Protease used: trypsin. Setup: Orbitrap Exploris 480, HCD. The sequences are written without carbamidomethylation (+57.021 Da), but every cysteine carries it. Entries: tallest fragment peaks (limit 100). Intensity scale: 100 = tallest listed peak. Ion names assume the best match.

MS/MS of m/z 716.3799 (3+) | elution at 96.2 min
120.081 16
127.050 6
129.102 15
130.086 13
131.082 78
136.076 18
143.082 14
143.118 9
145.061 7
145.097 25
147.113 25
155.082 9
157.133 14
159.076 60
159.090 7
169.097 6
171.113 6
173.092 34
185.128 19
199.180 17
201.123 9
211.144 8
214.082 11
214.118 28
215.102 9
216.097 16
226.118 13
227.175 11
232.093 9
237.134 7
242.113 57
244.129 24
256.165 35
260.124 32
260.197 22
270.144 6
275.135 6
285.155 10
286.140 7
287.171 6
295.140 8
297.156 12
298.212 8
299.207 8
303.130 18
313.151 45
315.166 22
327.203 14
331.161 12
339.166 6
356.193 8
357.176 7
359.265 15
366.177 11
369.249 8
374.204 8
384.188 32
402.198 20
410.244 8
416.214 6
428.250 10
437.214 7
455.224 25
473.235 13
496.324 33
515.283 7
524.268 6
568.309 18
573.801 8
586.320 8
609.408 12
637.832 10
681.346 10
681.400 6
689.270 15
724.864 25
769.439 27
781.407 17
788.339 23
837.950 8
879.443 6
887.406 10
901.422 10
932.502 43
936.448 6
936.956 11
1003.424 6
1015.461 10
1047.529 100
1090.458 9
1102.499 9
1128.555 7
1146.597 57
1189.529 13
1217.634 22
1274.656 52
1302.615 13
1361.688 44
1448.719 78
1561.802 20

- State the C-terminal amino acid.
  Lysine, K.

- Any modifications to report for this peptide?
  None.

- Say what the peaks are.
  127.05 int(SG-18), 129.10 y1-18, 130.09 y1-17, 131.08 a2, 136.08 immonium Y, 143.08 int(AA), 143.12 int(AV-28), 145.06 int(SG), 145.10 int(AT-28), 147.11 y1, 155.08 int(AT-18), 157.13 int(AL-28), 159.08 b2, 171.11 int(AV), 173.09 int(AT), 185.13 int(AL), 199.18 int(LL-28), 201.12 int(LS), 214.08 int(SSG-18), 214.12 int(AAA), 215.10 int(VD), 216.10 int(SGA), 226.12 int(ATA-18), 227.18 int(LL), 232.09 int(SSG), 237.13 int(HV), 242.11 b3-18, 244.13 int(ATA), 256.17 int(AAL), 260.12 b3, 260.20 y2, 286.14 int(AVD), 298.21 int(ALL), 303.13 int(SSGA), 313.15 b4-18, 315.17 int(ATAA), 327.20 int(AAAL), 331.16 b4, 359.27 y3, 369.25 int(AALL), 374.20 a5, 384.19 b5-18, 402.20 b5, 455.22 b6-18, 473.24 b6, 496.32 y4, 524.27 y8^2, 568.31 b7-18, 573.80 y9^2, 586.32 b7, 609.41 y5, 637.83 y11^2, 681.35 y12^2, 724.86 y13^2, 769.44 y6, 781.41 y14^2, 837.95 y15^2, 932.50 y7, 1047.53 y8, 1146.60 y9, 1217.63 y10, 1274.66 y11, 1361.69 y12, 1448.72 y13, 1561.80 y14

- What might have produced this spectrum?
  {"SATAAALLSSGAVDYCLHVLK": "99%"}

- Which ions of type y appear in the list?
  y1, y2, y3, y4, y5, y6, y7, y8, y9, y10, y11, y12, y13, y14 and y15.